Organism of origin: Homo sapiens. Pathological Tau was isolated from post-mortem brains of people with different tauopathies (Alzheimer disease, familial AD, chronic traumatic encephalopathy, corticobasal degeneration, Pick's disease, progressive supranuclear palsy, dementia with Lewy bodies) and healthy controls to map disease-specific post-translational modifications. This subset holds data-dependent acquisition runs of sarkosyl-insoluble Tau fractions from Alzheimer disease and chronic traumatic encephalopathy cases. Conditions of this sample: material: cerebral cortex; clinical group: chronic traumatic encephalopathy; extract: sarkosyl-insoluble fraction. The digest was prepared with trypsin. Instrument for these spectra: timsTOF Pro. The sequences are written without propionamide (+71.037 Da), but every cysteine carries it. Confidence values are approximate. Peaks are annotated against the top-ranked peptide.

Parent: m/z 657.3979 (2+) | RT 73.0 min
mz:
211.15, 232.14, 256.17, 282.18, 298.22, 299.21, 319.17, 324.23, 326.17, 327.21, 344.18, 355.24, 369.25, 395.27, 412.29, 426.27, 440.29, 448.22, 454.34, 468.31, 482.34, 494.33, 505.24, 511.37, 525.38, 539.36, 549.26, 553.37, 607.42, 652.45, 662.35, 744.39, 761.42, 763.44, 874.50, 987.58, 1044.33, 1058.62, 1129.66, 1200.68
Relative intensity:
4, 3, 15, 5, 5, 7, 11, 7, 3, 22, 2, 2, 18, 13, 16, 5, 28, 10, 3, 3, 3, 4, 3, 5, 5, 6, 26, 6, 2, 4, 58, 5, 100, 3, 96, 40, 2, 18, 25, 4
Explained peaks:
- 232.14: y2+ +GR
- 319.17: y3+ +S
- 448.22: y4+ +E
- 549.26: y5+ +T
- 662.35: y6+ +L
- 761.42: y7+ +V
- 874.50: y8+ +I
- 987.58: y9+ +L
- 1058.62: y10+ +A
- 1129.66: y11+ +A
- 1200.68: y12+ +A
- 256.17: b3+ +LAA
- 327.21: b4+ +A
- 440.29: b5+ +L
- 553.37: b6+ +I
- 652.45: b7+ +V
- 744.39: y7-NH3+
- 412.29: a5+
- 525.38: a6+
- 298.22: int ALI
- 326.17: int LTE-H2O
- 344.18: int LTE
- 369.25: int AALI
Suggested sequence: LAAALIVLTESGR, probability 0.99
Mods: none | Molecular formula: C58H104N16O18 | Theoretical neutral mass: 1312.7715 Da | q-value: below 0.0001 | Taxon: Homo sapiens